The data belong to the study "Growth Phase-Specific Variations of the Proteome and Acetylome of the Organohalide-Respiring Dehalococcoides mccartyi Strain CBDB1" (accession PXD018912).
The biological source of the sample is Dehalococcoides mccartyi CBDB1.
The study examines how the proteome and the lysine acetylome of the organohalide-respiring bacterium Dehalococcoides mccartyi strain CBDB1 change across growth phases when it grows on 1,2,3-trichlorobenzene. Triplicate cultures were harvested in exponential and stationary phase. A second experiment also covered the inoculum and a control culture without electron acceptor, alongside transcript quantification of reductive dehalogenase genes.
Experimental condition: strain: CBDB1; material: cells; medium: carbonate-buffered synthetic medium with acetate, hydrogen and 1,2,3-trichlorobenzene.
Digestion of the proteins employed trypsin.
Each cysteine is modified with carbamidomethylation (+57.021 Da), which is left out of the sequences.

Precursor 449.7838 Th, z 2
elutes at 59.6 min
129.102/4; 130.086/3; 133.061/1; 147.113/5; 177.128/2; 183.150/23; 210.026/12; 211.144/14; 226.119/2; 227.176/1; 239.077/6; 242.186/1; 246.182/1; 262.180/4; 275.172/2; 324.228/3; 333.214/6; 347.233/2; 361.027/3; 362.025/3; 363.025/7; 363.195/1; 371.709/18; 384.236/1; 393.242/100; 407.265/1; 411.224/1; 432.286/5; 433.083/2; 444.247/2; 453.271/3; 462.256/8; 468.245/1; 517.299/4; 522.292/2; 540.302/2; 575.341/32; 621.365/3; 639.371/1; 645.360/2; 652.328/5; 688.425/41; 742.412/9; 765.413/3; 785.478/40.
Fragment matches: 147.113 -> y1 +K | 246.182 -> y2 +V | 333.214 -> y3 +S | 462.256 -> y4 +E | 575.341 -> y5 +L | 688.425 -> y6 +L | 785.478 -> y7 +P | 393.242 -> y7^2 | 211.144 -> b2 +LP | 324.228 -> b3 +L | 129.102 -> y1-H2O | 130.086 -> y1-NH3 | 444.247 -> y4-H2O | 384.236 -> y7-H2O^2 | 183.150 -> a2 | 227.176 -> internal LL | 453.271 -> internal PLLE | 540.302 -> internal PLLES | 639.371 -> internal PLLESV
Candidates:
* LPLLESVK (prob. 0.99)
Calculated monoisotopic mass: 897.5535 Da; Precursor error: -0.5 ppm; Matched intensity: 74%; Cleavages seen: 7 of 7; From protein: Beta sliding clamp (dnaN, A0A916KMT6); Residues: 182-189; Organism: Dehalococcoides mccartyi; Measured neutral mass: 897.553 Da